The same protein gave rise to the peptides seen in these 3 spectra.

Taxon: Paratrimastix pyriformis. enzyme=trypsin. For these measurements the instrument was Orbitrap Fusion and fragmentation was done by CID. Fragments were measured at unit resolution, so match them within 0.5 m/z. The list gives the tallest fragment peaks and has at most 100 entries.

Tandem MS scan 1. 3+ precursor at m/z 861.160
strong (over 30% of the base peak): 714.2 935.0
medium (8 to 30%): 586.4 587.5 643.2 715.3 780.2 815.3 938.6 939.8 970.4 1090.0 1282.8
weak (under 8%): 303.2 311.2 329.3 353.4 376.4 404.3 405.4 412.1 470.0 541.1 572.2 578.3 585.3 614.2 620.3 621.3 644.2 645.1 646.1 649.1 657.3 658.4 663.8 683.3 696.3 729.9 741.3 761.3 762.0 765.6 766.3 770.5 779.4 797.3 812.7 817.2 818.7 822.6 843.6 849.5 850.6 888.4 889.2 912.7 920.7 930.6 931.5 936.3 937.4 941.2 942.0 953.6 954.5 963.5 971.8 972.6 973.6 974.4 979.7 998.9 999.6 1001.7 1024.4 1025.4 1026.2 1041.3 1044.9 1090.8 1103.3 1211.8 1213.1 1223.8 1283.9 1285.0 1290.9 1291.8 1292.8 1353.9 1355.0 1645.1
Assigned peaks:
ion	m/z
y(3)	586.4
y(4)	657.3
y(4)(2+)	329.3
y(7)	938.6
y(7)(2+)	470.0
y(11)	1290.9
y(14)(2+)	779.4
y(15)(2+)	815.3
y(16)(2+)	850.6
y(18)(2+)	935.0
y(19)(2+)	970.4
y(21)(2+)	1041.3
y(22)(2+)	1090.0
b(3)	404.3
b(5)	572.2
b(6)	643.2
b(7)	714.2
b(10)	953.6
b(11)	1024.4
b(18)(2+)	822.6
b(3) isotope	405.4
y(3) isotope	587.5
b(6) isotope	644.2
y(4) isotope	658.4
b(7) isotope	715.3
b(10) isotope	954.5
b(11) isotope	1025.4
Proposed peptides: {"[Acetyl]-METPAAAPAAAPAVPAALPALAPIK[TMT6plex]": "99%"}

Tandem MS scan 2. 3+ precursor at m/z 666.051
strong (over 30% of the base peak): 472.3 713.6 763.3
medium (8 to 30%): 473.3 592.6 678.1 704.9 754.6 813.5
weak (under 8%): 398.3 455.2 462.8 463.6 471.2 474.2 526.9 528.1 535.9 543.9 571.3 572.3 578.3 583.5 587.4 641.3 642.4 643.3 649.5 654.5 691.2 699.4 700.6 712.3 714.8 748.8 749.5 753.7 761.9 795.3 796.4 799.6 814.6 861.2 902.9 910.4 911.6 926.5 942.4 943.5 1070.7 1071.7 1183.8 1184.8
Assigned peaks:
ion	m/z
y(4)	472.3
y(5)	571.3
y(7)	699.4
y(9)	926.5
b(5)	641.3
b(6)	712.3
b(8)	942.4
b(9)	1070.7
b(9)(2+)	535.9
b(11)(2+)	649.5
b(12)(2+)	678.1
b(13)(2+)	713.6
b(9)-H2O(2+)	526.9
b(10)(2+) or y(11)(2+)	592.6
y(15)(2+) or b(14)(2+)	763.3
y(8) or b(7)	813.5
y(4) isotope	473.3
y(5) isotope	572.3
y(7) isotope	700.6
b(8) isotope	943.5
b(9) isotope	1071.7
Proposed peptides: {"[TMT6plex]-GLAGLATEQINGAVPTVR": "99%"}

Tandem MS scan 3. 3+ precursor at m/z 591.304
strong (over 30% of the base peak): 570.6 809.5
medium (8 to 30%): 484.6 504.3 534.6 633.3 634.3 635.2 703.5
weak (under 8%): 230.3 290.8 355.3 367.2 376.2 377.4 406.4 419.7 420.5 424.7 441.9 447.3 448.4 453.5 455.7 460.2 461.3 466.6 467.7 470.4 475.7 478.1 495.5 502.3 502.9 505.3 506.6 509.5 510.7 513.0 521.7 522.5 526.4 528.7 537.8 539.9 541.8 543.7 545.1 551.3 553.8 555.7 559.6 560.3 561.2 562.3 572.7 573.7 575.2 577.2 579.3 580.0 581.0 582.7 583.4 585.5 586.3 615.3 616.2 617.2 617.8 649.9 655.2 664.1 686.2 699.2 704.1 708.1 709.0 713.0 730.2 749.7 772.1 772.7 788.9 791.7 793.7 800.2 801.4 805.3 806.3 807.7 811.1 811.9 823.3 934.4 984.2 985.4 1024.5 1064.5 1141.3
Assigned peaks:
ion	m/z
y(1)	376.2
y(2)	447.3
y(3)	504.3
y(4)	633.3
y(6)	805.3
y(7)(2+)	467.7
y(11)(2+)	703.5
b(5)(2+)	419.7
b(6)(2+)	484.6
b(8)(2+)	570.6
y(4)-H2O	615.3
y(3) isotope	505.3
y(4) isotope	634.3
y(6) isotope	806.3
Proposed peptides: {"[TMT6plex]-HGREEEGDEGAK[TMT6plex]": "99%"}

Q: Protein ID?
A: Lupus La protein (PAPYR_6910, A0ABQ8UE43).

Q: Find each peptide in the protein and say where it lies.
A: METPAAAPAAAPAVPAALPALAPIK (1-25), GLAGLATEQINGAVPTVR (263-280), HGREEEGDEGAK (311-322).

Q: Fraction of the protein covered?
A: In residues: 55 of 333, or 17%.